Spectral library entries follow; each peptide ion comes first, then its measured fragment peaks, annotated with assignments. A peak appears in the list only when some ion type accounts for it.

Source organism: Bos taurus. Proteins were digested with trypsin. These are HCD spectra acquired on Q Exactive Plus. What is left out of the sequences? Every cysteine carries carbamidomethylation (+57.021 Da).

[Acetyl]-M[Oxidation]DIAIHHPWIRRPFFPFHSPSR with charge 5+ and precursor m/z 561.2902
[
[120.081,803] "imm. F",
[159.092,751] "imm. W",
[175.119,184] "y1",
[190.053,999] "b1",
[262.151,714] "y2",
[300.157,226] "DIA internal",
[305.080,370] "b2",
[322.188,117] "AIH internal",
[359.204,498] "y3",
[446.236,549] "y4",
[583.298,145] "y5",
[643.011,314] "y15 3+",
[688.699,509] "y16 3+",
[734.386,585] "y17 3+",
[772.082,334] "y18 3+",
[795.761,715] "y19 3+"
]
Chance of being right: 99%

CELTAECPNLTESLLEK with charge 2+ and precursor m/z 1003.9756
[
[129.102,35] "y1-H2O",
[130.086,30] "y1-NH3",
[133.043,140] "a1",
[147.113,53] "y1",
[173.092,36] "TA internal",
[197.129,31] "LT-H2O internal",
[201.087,31] "AE internal",
[212.103,31] "PN internal",
[215.139,75] "LT internal",
[258.145,70] "y2-H2O",
[262.086,308] "a2",
[272.070,61] "b2-H2O",
[276.156,67] "y2",
[290.080,999] "b2",
[302.134,39] "TAE internal",
[325.187,41] "PNL internal",
[361.117,75] "AEC internal",
[375.169,60] "a3",
[385.154,55] "b3-H2O",
[389.239,92] "y3",
[403.164,531] "b3",
[415.217,36] "ELTA internal",
[462.166,72] "TAEC internal",
[486.202,180] "b4-H2O",
[502.323,49] "y4",
[504.212,155] "b4",
[557.238,112] "b5-H2O",
[575.250,71] "b5",
[589.356,151] "y5",
[652.334,30] "y11 2+",
[686.282,64] "b6-H2O",
[704.293,78] "b6",
[718.398,90] "y6",
[819.447,158] "y7",
[846.313,32] "b7-H2O",
[932.533,50] "y8",
[1046.580,38] "y9",
[1143.626,603] "y10",
[1286.630,46] "y11-NH3",
[1303.657,348] "y11",
[1414.686,57] "y12-H2O",
[1432.700,255] "y12",
[1503.737,262] "y13",
[1604.787,216] "y14",
[1717.866,60] "y15"
]
Chance of being right: 99%

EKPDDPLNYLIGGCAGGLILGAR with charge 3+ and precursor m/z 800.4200
[
[133.043,102] "imm. C(cam)",
[136.076,521] "imm. Y",
[175.119,95] "y1",
[228.134,53] "LN internal",
[240.134,214] "b2-H2O",
[249.160,50] "YL-CO internal",
[275.081,98] "GGC internal",
[277.154,46] "YL internal",
[278.114,43] "NY internal",
[286.155,99] "y3-NH3",
[303.178,186] "y3",
[325.187,67] "PLN internal",
[328.114,162] "PDD internal",
[346.118,50] "GGCA internal",
[391.197,64] "LNY internal",
[416.262,242] "y4",
[455.220,47] "b8 2+",
[488.251,68] "PLNY internal",
[527.747,51] "b9-H2O 2+",
[528.241,42] "b9-NH3 2+",
[529.346,206] "y5",
[536.752,159] "b9 2+",
[538.248,52] "PDDPL internal",
[567.239,61] "b5-H2O",
[585.250,59] "b5",
[593.296,80] "b10 2+",
[601.335,62] "PLNYL internal",
[607.837,45] "y13 2+",
[642.429,79] "y6",
[652.293,74] "PDDPLN internal",
[699.451,204] "y7",
[756.473,723] "y8",
[827.512,414] "y9",
[891.428,64] "b8-H2O",
[892.410,55] "b8-NH3",
[909.433,158] "b8",
[987.540,158] "y10",
[1044.564,269] "y11",
[1054.485,64] "b9-H2O",
[1055.481,66] "b9-H2O isotope",
[1072.497,209] "b9",
[1101.585,999] "y12",
[1167.575,52] "b10-H2O",
[1168.561,75] "b10-NH3",
[1185.578,216] "b10",
[1214.671,321] "y13",
[1298.656,48] "b11",
[1299.670,51] "b11 isotope",
[1327.755,51] "y14"
]
Chance of being right: 99%

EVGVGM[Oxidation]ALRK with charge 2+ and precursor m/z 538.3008
[
[129.102,553] "y1-H2O",
[130.086,91] "y1-NH3",
[147.113,109] "y1",
[157.097,92] "VG internal",
[201.123,999] "a2",
[211.108,293] "b2-H2O",
[229.118,161] "b2",
[268.129,109] "b3-H2O",
[286.140,239] "b3",
[303.213,84] "y2",
[314.200,124] "y6-CH4SO 2+",
[346.200,171] "y6 2+",
[367.197,100] "b4-H2O",
[392.245,197] "y8-CH4SO 2+",
[395.732,75] "y7 2+",
[416.297,65] "y3",
[424.248,334] "y8 2+",
[473.779,119] "y9 2+",
[487.337,163] "y4",
[506.302,113] "parent-CH4SO 2+",
[529.298,358] "parent-H2O 2+",
[570.372,68] "y5-CH4SO",
[627.394,606] "y6-CH4SO",
[634.372,76] "y5",
[691.392,664] "y6",
[783.484,428] "y8-CH4SO",
[790.460,68] "y7",
[847.482,517] "y8"
]
Chance of being right: 99%

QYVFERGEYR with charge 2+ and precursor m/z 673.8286
[
[120.081,85] "imm. F",
[136.076,89] "imm. Y",
[157.108,23] "y1-H2O",
[158.092,60] "y1-NH3",
[175.119,347] "y1",
[264.134,222] "a2",
[274.118,94] "b2-H2O",
[275.102,21] "b2-NH3",
[277.117,27] "FE internal",
[292.129,149] "b2",
[321.155,59] "y2-NH3",
[338.182,999] "y2",
[340.677,126] "y5 2+",
[343.171,22] "ERG internal",
[373.186,63] "b3-H2O",
[374.169,65] "b3-NH3",
[391.197,80] "b3",
[470.221,36] "y7-NH3 2+",
[478.734,23] "y7 2+",
[524.247,104] "y4",
[528.268,30] "y8 2+",
[609.803,36] "y9 2+",
[649.302,20] "b5-H2O",
[663.322,68] "y5-NH3",
[664.824,572] "parent-H2O 2+",
[665.320,853] "parent-NH3 2+",
[680.345,39] "y5",
[792.363,106] "y6-NH3",
[823.413,32] "b6",
[880.430,20] "b7",
[939.431,201] "y7-NH3",
[956.458,25] "y7",
[981.479,137] "a8",
[991.460,54] "b8-H2O",
[992.451,94] "b8-NH3",
[1009.474,411] "b8",
[1038.500,141] "y8-NH3",
[1055.526,22] "y8",
[1172.539,89] "b9"
]
Chance of being right: 99%

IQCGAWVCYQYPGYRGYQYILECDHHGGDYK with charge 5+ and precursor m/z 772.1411
[
[129.102,158] "y1-H2O",
[130.086,68] "y1-NH3",
[133.043,248] "imm. C(cam)",
[136.076,999] "imm. Y",
[147.113,123] "y1",
[159.092,145] "imm. W",
[242.150,124] "b2",
[260.107,77] "VC internal",
[264.135,71] "YQ-CO internal",
[289.096,180] "QC internal",
[292.129,275] "YQ internal",
[292.165,71] "y2-H2O",
[296.106,227] "CY-CO internal",
[310.176,709] "y2",
[324.100,108] "CY internal",
[402.180,90] "b3",
[407.186,108] "y7 2+",
[452.160,259] "CYQ internal",
[475.177,82] "CGAW internal",
[530.240,117] "b5",
[539.245,141] "y5",
[609.236,73] "y10 2+",
[665.774,92] "y11 2+",
[676.305,146] "y6",
[688.322,63] "a6",
[716.319,298] "b6",
[810.032,585] "y20 3+",
[813.370,78] "y7",
[815.385,159] "b7",
[864.383,273] "y21 3+",
[907.073,89] "y22 3+",
[961.433,120] "y23 3+",
[975.417,98] "b8",
[1014.772,96] "y24 3+",
[1015.105,196] "y24 3+ isotope",
[1088.430,80] "y9",
[1214.543,118] "y20 2+",
[1215.045,218] "y20 2+ isotope",
[1217.464,102] "y10",
[1330.555,105] "y11"
]
Chance of being right: 99%